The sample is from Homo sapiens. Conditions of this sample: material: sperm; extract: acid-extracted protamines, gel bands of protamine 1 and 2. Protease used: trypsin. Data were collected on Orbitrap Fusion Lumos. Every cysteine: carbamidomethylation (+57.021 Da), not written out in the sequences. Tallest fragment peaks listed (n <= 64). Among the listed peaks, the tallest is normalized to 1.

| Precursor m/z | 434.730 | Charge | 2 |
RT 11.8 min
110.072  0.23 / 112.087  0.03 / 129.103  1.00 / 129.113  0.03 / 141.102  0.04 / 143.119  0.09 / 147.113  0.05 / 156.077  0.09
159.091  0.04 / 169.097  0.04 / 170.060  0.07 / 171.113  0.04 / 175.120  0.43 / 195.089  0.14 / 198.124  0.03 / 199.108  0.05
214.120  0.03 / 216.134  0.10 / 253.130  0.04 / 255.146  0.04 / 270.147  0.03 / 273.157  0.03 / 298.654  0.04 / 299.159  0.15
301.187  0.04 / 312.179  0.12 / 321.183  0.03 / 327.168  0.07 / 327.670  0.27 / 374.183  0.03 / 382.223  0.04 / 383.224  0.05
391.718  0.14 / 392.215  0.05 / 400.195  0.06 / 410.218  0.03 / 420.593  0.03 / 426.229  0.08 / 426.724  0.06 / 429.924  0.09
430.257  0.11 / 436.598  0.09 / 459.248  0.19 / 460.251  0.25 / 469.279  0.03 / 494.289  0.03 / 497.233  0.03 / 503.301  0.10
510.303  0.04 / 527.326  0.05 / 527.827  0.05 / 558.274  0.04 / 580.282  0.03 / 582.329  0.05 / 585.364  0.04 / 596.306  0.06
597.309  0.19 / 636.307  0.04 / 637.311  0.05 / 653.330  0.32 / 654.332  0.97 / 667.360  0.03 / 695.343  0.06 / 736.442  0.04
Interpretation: SKGHFHR (0.98)
PTMs: none; Bonds covered: 5 of 6; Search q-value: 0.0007; Protein match: Semenogelin-1 (SEMG1, P04279); Organism: Homo sapiens; Measured neutral mass: 867.445 Da; Order taken from the database: S1-K2
Labelled peaks: 110.072 (imm(H)), 112.087 (imm(R-NH3)), 129.113 (imm(R)), 175.120 (y1), 198.124 (b2-H2O), 199.108 (b2-NH3), 216.134 (b2), 255.146 (b3-H2O), 273.157 (b3), 298.654 (y4²⁺), 312.179 (y2), 327.168 (y5²⁺), 382.223 (a4), 410.218 (b4), 459.248 (y3), 596.306 (y4), 636.307 (y5-NH3), 653.330 (y5)